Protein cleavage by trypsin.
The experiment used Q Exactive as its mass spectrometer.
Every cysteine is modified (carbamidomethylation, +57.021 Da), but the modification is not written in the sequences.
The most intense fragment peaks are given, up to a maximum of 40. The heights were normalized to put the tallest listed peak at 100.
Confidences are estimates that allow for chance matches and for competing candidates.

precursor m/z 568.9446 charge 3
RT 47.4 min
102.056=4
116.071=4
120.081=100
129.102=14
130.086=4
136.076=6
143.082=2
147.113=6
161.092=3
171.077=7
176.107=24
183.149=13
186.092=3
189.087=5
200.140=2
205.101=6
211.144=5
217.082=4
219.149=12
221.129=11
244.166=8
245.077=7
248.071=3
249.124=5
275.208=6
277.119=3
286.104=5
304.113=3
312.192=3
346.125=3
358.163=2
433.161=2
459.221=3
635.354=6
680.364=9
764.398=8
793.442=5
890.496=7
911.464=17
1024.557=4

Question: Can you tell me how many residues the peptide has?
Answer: 14 amino acid residues.

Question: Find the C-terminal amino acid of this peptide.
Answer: K, lysine.

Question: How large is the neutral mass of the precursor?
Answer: 1703.812 Da; that is (m/z − 1.00728) times 3.

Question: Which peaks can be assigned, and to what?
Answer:
147.113 → y1 +K
275.208 → y2 +K
635.354 → y5 +SCI
764.398 → y6 +E
911.464 → y7 +F
1024.557 → y8 +L
249.124 → b2 +FT
129.102 → y1-H2O
130.086 → y1-NH3
221.129 → a2
161.092 → internal TS-CO
171.077 → internal TS-H2O
189.087 → internal TS
217.082 → internal TD
245.077 → internal DE
248.071 → internal SC
277.119 → internal FE
286.104 → internal STD-H2O
304.113 → internal STD
346.125 → internal TDE
358.163 → internal DEL
102.056 → imm(E)
120.081 → imm(F)

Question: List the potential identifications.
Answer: FTSTDELFESCIKK (99%)

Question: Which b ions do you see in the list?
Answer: b2.